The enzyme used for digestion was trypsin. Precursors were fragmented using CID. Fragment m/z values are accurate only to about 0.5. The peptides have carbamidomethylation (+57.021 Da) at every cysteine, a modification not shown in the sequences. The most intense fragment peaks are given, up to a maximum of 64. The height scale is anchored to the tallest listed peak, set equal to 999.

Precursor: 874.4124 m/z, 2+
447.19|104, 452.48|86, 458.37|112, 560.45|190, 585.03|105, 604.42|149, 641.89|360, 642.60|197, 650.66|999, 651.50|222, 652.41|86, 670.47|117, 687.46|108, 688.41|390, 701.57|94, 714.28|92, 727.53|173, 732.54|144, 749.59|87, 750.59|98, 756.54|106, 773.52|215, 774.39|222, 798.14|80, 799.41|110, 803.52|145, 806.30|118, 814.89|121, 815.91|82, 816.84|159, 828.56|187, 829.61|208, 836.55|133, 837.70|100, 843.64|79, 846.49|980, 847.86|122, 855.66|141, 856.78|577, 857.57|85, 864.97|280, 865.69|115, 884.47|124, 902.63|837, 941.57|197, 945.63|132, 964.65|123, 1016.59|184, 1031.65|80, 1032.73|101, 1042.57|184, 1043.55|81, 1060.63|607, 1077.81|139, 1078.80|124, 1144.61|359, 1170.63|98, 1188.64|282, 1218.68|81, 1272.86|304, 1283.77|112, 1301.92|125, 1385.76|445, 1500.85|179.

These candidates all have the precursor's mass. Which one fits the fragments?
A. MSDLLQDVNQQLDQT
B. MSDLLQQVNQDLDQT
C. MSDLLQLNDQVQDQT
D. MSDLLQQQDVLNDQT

Pick A, MSDLLQDVNQQLDQT.

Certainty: 0.99
Identified fragments: 447.19 b4; 458.37 y4-H2O; 560.45 b5; 604.42 y5; 670.47 b6-H2O; 688.41 b6; 732.54 y6; 803.52 b7; 846.49 y7; 865.69 prec-H2O++; 884.47 b8-H2O; 902.63 b8; 945.63 y8; 1016.59 b9; 1042.57 y9-H2O; 1060.63 y9; 1144.61 b10; 1170.63 y10-H2O; 1188.64 y10; 1272.86 b11; 1283.77 y11-H2O; 1385.76 b12; 1500.85 b13